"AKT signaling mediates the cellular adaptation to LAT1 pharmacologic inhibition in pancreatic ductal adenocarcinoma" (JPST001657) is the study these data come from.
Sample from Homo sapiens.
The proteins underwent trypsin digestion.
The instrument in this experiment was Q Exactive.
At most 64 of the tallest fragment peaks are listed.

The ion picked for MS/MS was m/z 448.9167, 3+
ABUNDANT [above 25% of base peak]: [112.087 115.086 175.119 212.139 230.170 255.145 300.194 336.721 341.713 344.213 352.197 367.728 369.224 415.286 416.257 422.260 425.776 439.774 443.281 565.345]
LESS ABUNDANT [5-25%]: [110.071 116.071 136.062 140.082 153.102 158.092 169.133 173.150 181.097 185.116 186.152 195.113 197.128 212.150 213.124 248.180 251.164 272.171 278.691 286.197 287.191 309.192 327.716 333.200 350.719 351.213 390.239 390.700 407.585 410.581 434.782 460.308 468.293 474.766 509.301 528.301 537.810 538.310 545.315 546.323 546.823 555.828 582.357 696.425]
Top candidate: (tmt)-GGVRT(ph)PVPPR 0.99
Modifications: a TMT 6/10/11-plex tag on the N-terminus and phosphorylation on T5
Monoisotopic mass: 1343.7278 Da
Intensity explained: 60%
Cleavages seen: 9 of 9
Protein match: Nucleolar and spindle-associated protein 1 (NUSAP1, Q9BXS6)
Location: 227-236
Measured neutral mass: 1343.728 Da
Order taken from the database: none
Peak identities:
m/z 175.119: y1
m/z 272.171: y2
m/z 369.224: y3
m/z 185.116: y3^2
m/z 468.293: y4
m/z 565.345: y5
m/z 287.191: b1
m/z 344.213: b2
m/z 443.281: b3
m/z 300.194: b4^2
m/z 390.700: b5^2
m/z 158.092: y1-NH3
m/z 255.145: y2-NH3
m/z 351.213: y3-H2O
m/z 352.197: y3-NH3
m/z 582.357: b4-NH3
m/z 341.713: b5-H3PO4^2
m/z 390.239: b6-H3PO4^2
m/z 439.774: b7-H3PO4^2
m/z 415.286: a3
m/z 416.257: precursor-H3PO4^3
m/z 169.133: internal PV-CO
m/z 195.113: internal PP
m/z 197.128: internal PV
m/z 112.087: imm R-NH3
m/z 230.170: cleaved tag